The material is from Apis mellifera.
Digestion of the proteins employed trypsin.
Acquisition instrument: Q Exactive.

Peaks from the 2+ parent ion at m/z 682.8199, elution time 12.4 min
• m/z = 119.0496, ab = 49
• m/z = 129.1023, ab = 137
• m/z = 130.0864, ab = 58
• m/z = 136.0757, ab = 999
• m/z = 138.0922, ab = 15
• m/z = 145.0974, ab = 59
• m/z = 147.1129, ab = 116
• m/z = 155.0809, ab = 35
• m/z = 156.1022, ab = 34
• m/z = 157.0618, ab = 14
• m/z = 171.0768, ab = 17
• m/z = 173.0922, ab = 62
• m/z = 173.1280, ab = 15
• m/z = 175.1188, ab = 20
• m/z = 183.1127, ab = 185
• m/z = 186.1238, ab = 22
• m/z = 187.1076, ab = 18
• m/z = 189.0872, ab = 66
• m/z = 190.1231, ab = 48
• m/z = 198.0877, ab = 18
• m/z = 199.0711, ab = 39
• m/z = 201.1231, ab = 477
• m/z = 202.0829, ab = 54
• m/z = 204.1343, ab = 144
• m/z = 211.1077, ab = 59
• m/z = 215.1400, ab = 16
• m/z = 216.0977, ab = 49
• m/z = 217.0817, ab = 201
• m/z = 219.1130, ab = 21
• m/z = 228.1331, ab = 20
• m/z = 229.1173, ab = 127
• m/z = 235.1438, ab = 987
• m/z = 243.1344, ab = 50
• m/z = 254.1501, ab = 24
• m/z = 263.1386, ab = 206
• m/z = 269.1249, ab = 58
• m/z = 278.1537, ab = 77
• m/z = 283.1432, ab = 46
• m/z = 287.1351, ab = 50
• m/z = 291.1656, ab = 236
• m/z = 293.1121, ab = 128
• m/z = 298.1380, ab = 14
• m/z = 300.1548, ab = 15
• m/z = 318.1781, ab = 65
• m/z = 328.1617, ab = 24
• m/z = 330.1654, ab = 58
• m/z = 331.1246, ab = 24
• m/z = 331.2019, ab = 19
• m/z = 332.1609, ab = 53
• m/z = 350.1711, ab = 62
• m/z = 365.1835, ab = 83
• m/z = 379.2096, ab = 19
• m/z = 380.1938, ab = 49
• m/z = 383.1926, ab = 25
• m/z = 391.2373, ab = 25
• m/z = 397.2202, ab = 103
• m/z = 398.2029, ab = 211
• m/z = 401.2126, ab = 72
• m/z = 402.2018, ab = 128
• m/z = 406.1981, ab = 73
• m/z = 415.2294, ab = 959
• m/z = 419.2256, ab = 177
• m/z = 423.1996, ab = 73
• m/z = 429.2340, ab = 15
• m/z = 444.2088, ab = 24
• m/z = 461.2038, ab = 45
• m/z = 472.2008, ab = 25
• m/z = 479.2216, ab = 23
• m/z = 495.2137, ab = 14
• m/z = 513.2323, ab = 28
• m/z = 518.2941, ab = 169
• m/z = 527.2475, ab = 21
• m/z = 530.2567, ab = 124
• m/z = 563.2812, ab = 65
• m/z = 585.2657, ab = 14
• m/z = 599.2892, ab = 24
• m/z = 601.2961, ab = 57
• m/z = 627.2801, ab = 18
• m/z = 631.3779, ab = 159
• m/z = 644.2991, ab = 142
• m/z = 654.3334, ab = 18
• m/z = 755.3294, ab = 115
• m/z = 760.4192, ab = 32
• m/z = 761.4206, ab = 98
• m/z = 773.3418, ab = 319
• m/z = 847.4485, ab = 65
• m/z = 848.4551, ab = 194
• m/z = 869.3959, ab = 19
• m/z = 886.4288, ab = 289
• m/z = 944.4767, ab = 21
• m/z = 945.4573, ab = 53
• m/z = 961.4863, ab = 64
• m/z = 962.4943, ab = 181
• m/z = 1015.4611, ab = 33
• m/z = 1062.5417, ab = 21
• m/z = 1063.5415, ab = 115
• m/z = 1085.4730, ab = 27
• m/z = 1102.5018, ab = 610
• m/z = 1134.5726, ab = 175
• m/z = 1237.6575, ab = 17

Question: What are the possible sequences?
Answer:
1. YVSEIENDPNGK - 0.99

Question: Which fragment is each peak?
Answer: 129.1023 y1-H2O; 130.0864 y1-NH3; 136.0757 immonium Y; 147.1129 y1; 186.1238 y2-H2O; 187.1076 y2-NH3; 189.0872 int. SE-CO; 199.0711 int. SE-H2O; 204.1343 y2; 215.1400 int. EI-CO; 217.0817 int. SE; 235.1438 a2; 243.1344 int. EI; 263.1386 b2; 269.1249 int. PNG; 318.1781 y3; 330.1654 int. SEI; 332.1609 b3-H2O; 350.1711 b3; 397.2202 y4-H2O; 398.2029 y4-NH3; 415.2294 y4; 429.2340 int. VSEI; 461.2038 b4-H2O; 472.2008 int. IEND; 513.2323 y5-NH3; 530.2567 y5; 644.2991 y6; 755.3294 y7-H2O; 773.3418 y7; 869.3959 y8-NH3; 886.4288 y8; 1015.4611 y9; 1085.4730 y10-NH3; 1102.5018 y10
Probable second peptide in the scan: EVATNSELVQSGK, 2+, precursor 681.35. Ions: 229.1173 b2; 291.1656 y3; 300.1548 b3; 419.2256 y4; 518.2941 y5; 631.3779 y6; 760.4192 y7; 847.4485 y8; 1062.5417 y10